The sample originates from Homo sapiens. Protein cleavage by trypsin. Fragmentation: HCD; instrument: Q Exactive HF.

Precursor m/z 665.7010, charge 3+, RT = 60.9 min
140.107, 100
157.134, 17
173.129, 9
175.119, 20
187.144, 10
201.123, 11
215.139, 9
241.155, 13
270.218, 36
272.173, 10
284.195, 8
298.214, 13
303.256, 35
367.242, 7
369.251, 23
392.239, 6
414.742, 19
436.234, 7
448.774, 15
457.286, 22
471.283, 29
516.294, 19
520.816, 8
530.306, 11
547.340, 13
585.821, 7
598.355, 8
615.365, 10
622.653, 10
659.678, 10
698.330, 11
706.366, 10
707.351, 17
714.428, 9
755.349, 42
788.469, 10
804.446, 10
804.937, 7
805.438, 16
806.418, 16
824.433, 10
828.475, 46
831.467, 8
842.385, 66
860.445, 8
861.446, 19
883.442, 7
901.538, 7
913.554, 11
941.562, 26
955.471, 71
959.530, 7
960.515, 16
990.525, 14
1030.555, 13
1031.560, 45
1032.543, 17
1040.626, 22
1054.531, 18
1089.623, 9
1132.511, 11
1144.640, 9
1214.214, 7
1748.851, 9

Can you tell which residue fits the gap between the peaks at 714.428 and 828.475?
A difference of 114.047 is observed; it matches asparagine (N), residue mass 114.043.

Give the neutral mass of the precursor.
1994.081 Da [(m/z − 1.00728) × 3].

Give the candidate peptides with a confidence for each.
- RPLYK(prop)NIVLSGGSTMFR, 0.90

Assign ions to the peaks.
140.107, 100 ?
157.134, 17 ?
173.129, 9 ?
175.119, 20 y1
187.144, 10 ?
201.123, 11 ?
215.139, 9 ?
241.155, 13 ?
270.218, 36 ?
272.173, 10 ?
284.195, 8 ?
298.214, 13 ?
303.256, 35 ?
367.242, 7 b3
369.251, 23 ?
392.239, 6 ?
414.742, 19 b6++
436.234, 7 ?
448.774, 15 ?
457.286, 22 ?
471.283, 29 b7++
516.294, 19 ?
520.816, 8 b8++
530.306, 11 b4
547.340, 13 ?
585.821, 7 ?
598.355, 8 ?
615.365, 10 ?
622.653, 10 ?
659.678, 10 ?
698.330, 11 y6
706.366, 10 ?
707.351, 17 ?
714.428, 9 b5
755.349, 42 y7
788.469, 10 ?
804.446, 10 ?
804.937, 7 ?
805.438, 16 ?
806.418, 16 y14-NH3++
824.433, 10 ?
828.475, 46 b6
831.467, 8 ?
842.385, 66 y8
860.445, 8 ?
861.446, 19 ?
883.442, 7 ?
901.538, 7 ?
913.554, 11 ?
941.562, 26 b7
955.471, 71 y9
959.530, 7 ?
960.515, 16 ?
990.525, 14 ?
1030.555, 13 ?
1031.560, 45 ?
1032.543, 17 ?
1040.626, 22 b8
1054.531, 18 y10
1089.623, 9 ?
1132.511, 11 ?
1144.640, 9 ?
1214.214, 7 ?
1748.851, 9 ?

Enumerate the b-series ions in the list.
b3, b4, b5, b6, b7 and b8.

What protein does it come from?
Actin-related protein 3 (ACTR3, P61158), residues 313 to 329.

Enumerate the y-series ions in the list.
y1, y6, y7, y8, y9 and y10.